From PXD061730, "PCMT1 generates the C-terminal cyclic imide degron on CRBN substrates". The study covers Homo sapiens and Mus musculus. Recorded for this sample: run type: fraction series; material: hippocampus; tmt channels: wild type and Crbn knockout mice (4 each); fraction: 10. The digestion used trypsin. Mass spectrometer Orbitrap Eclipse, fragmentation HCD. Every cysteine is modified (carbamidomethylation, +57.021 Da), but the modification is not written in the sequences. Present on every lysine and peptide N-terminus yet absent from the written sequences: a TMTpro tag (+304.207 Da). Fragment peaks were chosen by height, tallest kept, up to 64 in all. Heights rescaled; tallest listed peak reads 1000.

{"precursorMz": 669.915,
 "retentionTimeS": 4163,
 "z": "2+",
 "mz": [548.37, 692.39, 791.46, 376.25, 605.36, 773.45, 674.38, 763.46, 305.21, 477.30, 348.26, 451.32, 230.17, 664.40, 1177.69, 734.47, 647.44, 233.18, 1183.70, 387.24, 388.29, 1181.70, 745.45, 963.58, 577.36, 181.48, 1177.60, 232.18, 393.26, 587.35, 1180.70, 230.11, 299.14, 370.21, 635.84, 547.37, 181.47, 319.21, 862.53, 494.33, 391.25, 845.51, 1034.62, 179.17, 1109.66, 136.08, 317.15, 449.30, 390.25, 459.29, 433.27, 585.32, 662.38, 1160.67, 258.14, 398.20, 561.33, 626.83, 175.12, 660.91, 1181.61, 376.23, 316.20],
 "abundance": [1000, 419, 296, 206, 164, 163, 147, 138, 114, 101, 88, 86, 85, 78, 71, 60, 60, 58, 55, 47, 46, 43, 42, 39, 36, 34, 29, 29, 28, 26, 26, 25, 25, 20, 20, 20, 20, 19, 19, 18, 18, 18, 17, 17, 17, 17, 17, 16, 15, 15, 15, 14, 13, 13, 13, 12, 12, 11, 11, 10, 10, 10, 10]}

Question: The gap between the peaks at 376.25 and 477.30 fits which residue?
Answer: Measured gap 101.05 versus residue mass 101.05: a match to threonine (T).

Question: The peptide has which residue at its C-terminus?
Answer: K, lysine.

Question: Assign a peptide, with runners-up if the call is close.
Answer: ATQSVPK (prob. 99%)

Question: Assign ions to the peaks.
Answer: y1 451.32, y2 548.37, y3 647.44, y4 734.47, y5 862.53, y6 963.58, b1 376.25, b2 477.30, b3 605.36, b4 692.39, b5 791.46, y5-NH3 845.51, b2-H2O 459.29, b3-H2O 587.35, b4-H2O 674.38, b5-H2O 773.45, a1 348.26, a2 449.30, a3 577.36, a4 664.40, a5 763.46, parent-H2O++ 660.91, int TQ 230.11, int TQS-H2O 299.14, int TQS 317.15, cleaved tag 305.21

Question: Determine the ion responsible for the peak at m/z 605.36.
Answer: The annotation at m/z 605.36 is b3, which stands for the first 3 residues (ATQ), charge 1+.

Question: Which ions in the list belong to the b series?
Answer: b1, b2, b3, b4 and b5.

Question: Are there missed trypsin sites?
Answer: There are none.